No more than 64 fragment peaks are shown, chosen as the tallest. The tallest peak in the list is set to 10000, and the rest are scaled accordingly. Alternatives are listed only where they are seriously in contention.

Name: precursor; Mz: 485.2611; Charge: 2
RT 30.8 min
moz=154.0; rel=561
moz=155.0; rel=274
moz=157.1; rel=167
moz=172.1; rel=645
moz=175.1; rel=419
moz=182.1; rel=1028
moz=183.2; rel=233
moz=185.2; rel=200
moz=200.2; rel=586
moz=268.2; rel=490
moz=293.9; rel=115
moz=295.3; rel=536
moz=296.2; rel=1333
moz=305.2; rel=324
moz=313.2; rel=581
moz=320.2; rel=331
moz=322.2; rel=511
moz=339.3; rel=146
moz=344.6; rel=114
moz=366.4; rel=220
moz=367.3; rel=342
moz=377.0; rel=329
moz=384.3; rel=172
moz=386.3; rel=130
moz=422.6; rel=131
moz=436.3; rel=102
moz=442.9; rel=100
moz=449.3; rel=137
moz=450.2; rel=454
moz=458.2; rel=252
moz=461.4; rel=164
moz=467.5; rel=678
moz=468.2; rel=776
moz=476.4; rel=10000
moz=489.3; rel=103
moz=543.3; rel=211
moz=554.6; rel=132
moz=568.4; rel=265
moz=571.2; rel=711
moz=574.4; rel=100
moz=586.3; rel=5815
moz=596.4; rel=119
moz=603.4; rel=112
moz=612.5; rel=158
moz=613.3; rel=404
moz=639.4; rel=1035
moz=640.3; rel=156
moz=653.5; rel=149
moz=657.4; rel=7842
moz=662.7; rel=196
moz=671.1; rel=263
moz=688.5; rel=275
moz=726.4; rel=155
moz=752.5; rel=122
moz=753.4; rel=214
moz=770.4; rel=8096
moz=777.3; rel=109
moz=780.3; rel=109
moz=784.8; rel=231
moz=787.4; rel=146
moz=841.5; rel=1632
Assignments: 172.1 = a2, 175.1 = y1, 182.1 = b2-H2O, 200.2 = b2, 295.3 = b3-H2O, 296.2 = b3-NH3, 305.2 = y2-NH3, 313.2 = b3, 322.2 = y2, 366.4 = b4-H2O, 367.3 = b4-NH3, 476.4 = precursor-H2O 2+, 568.4 = y4-H2O, 586.3 = y4, 639.4 = y5-H2O, 657.4 = y5, 753.4 = y6-NH3, 770.4 = y6, 841.5 = y7
Ranked matches: {"QALATYFR": "99%"}
Mods: none; Calculated monoisotopic mass: 968.5080 Da; Intensity explained: 81%; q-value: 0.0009; Measured neutral mass: 968.508 Da; Order taken from the database: T5-Y6

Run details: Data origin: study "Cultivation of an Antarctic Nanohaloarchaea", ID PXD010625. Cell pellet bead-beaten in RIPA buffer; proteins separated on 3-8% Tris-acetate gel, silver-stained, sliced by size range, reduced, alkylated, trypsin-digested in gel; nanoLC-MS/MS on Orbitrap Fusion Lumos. Experimental condition: run type: fraction series; organism: Candidatus Nanohaloarchaeum antarcticus with Halorubrum lacusprofundi (enrichment co-culture); material: cells (whole cell protein extract); extract: SDS-PAGE gel slice, in-gel trypsin digest; fraction: gel slice below 52 kDa. For digestion, trypsin was used. Instrument | Orbitrap Fusion Lumos. Expect fragment mass errors of up to 0.5 m/z.